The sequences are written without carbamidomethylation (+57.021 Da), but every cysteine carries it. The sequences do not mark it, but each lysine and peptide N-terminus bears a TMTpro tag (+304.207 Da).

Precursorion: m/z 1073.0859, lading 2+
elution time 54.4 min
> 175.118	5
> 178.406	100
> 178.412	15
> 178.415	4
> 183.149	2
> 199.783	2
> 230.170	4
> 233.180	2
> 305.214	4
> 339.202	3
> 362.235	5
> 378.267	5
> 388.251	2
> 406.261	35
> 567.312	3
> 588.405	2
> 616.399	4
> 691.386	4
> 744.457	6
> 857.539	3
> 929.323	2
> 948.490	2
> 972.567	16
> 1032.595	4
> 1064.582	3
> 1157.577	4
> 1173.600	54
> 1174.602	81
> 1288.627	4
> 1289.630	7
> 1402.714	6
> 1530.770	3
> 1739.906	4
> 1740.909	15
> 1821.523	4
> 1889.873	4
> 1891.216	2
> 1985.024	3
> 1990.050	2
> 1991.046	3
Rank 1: TPLQLDPQQEQQLFR
Conf.: confident
Calculated monoisotopic mass: 2144.1551 Da | Error: +1.0 ppm | Share of listed intensity explained: 35% | Protein: GAS2-like protein 1 (GAS2L1, Q99501) | Organism: Homo sapiens
Fragment annotation: y1 (175.118), y5 (691.386), y7 (948.490), y9 (1173.600), y10 (1288.627), y14 (1739.906), b1 (406.261), b3 (616.399), b4 (744.457), b5 (857.539), b6 (972.567), a1 (378.267), a3 (588.405), internal PLQ (339.202), internal PLQLD (567.312), tag ion (305.214)

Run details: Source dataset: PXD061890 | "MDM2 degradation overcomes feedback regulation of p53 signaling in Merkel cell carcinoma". The sample was taken from Homo sapiens. The digest was prepared with trypsin. Acquisition: HCD on Orbitrap Fusion Lumos.